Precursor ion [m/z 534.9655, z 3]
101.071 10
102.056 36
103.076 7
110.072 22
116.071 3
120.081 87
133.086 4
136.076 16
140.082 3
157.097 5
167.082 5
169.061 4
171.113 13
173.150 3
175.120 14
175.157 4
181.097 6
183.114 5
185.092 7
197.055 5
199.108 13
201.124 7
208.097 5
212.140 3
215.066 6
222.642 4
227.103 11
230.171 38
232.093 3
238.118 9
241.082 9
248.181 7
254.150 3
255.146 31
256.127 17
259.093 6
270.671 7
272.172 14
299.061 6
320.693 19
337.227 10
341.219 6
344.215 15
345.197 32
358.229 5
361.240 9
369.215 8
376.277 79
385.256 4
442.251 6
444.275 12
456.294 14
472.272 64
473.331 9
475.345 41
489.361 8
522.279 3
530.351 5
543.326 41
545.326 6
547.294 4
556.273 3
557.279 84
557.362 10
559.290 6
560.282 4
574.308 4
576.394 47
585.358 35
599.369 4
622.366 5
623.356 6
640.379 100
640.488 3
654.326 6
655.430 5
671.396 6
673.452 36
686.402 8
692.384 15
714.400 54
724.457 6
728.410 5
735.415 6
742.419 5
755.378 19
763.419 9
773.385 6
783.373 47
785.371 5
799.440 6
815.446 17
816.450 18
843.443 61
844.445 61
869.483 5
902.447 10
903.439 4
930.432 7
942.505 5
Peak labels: 376.28 y1 +K(tmt); 475.35 y2 +V; 576.39 y3 +T; 673.45 y4 +P; 337.23 y4++; 345.20 b1 +(tmt)-D; 442.25 b2 +P; 557.28 b3 +D; 654.33 b4 +P; 783.37 b5 +E; 655.43 y4-H2O; 755.38 a5; 102.06 imm(E); 120.08 imm(F); 230.17 whole tag
Leading candidate: (tmt)-DPDPEFPTVK(tmt)
Reliability: almost certain, 99%
Molecular formula: C68[13C]8H117N13[15N]2O22 | Precursor mass error: +2.5 ppm | Explained intensity: 36% | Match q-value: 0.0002 | Protein: Phosphopentomutase (PGM2, Q96G03) | Protein's organism: Homo sapiens

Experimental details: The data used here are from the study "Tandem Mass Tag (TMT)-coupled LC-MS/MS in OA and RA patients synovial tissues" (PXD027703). Species sampled: Homo sapiens. Experimental condition: run type: fraction series; material: synovial tissue; mixed groups: rheumatoid arthritis pools and osteoarthritis pools; extract: high pH reversed-phase peptide fraction. Proteolysis: trypsin. Fragmentation by HCD; spectra measured on Q Exactive.